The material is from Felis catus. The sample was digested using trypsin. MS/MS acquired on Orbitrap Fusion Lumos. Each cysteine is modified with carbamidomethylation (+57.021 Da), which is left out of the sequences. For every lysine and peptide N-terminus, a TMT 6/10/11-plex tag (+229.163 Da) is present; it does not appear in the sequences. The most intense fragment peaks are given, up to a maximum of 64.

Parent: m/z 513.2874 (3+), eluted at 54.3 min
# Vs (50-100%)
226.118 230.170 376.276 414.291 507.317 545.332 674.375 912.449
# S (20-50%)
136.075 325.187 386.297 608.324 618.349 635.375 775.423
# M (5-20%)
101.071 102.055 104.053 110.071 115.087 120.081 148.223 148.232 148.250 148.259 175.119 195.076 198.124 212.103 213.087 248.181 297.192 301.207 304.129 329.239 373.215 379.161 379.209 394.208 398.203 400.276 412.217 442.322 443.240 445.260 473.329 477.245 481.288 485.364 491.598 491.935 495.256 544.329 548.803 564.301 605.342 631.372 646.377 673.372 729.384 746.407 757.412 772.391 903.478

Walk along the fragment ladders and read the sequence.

The neutral mass is 1536.840 Da for the 3+ precursor at m/z 513.2874.

y ladder from the C-terminus, baseline water + proton = 19.018:
y1 376.276: +357.258 = K(+229.16)
y2 507.317: +131.041 = M
y3 635.375: +128.058 = Q
Between the last y ion and the whole peptide (MH+): 902.47 = a gap, not read here

b ions in order from the N-terminus, measured from a proton (1.007):
b1 301.207: +300.200 = A with the terminal +229.16
b2 414.291: +113.084 = L/I
b3 545.332: +131.041 = M
b4 674.375: +129.043 = E
b5 775.423: +101.048 = T
b6 903.478: +128.055 = Q
The gap from the last b ion to the whole peptide (MH+, less water) is 616.36, which corresponds to a gap, not read here

Matched peptide: ALMETQQMK. Calculated mass: 1536.841 Da. The steps do not tell L from I, so the letters chosen there are not shown by the ladders.

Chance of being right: 0.99
Identified fragments: 101.071 is imm(Q), 102.055 is imm(E), 104.053 is imm(M), 230.170 is tag ion, 301.207 is b(1), 376.276 is y(1), 386.297 is a(2), 414.291 is b(2), 507.317 is y(2), 545.332 is b(3), 618.349 is y(3)-NH3, 635.375 is y(3), 646.377 is a(4), 674.375 is b(4), 746.407 is y(4)-NH3, 757.412 is b(5)-H2O, 775.423 is b(5), 903.478 is b(6)